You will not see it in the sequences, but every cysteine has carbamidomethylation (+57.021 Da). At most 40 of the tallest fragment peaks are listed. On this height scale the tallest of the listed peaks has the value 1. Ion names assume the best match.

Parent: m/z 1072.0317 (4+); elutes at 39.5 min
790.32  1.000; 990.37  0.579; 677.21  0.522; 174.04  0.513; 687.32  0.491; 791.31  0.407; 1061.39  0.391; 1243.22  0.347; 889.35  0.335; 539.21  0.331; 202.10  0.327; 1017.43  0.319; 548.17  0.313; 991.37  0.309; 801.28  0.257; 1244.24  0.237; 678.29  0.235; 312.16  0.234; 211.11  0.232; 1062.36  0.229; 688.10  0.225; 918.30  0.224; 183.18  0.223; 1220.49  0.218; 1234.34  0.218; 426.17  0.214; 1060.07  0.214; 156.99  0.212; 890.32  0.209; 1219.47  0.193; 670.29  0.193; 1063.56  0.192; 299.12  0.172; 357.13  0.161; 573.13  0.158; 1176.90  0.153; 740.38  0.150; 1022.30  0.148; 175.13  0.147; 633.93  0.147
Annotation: 548.17 = y_4; 677.21 = y_5; 790.32 = y_6; 889.35 = y_7; 990.37 = y_8; 1061.39 = y_9; 1219.47 = y_11; 1243.22 = y_22^2+; 1220.49 = y_32^3+; 202.10 = b_2; 299.12 = b_3; 740.38 = b_7; 156.99 = y_1-H2O; 174.04 = a_2; 678.29 = y_5 M+1; 791.31 = y_6 M+1; 890.32 = y_7 M+1; 991.37 = y_8 M+1; 1062.36 = y_9 M+1
Hits:
#1 NSPLTNIMMSELNELLPEDKGHNFLDLGTATVLENQMR (strong, 90%)
Formula: C183H298N50O62S3
Backbone bonds with an ion: 12 of 37
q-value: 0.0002
From protein: Eukaryotic translation initiation factor 3 subunit H (eIF3h, Q9U9Q4)
Protein positions: 188-225
Organism: Drosophila melanogaster
Stretches of unproven order: N1-S2, L4-N6, M8-L16, P17-L27, G28-T29, N35-R38

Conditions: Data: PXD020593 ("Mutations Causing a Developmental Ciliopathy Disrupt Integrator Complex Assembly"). The study's record names Drosophila melanogaster and Homo sapiens. The study identifies INTS13 germline variants in families with an oral-facial-digital ciliopathy and tests how they affect Integrator complex assembly. These runs are affinity pull-downs from nuclear extracts of S2 cells expressing tagged wild-type INTS13, the two patient-derived INTS13 variants, or INTS15, compared with control pull-downs, to identify co-purifying Integrator subunits. Sample conditions: strain: S2. The sample was digested using trypsin. Instrument | Orbitrap Fusion. The fragment scans are low resolution (about ±0.5 m/z).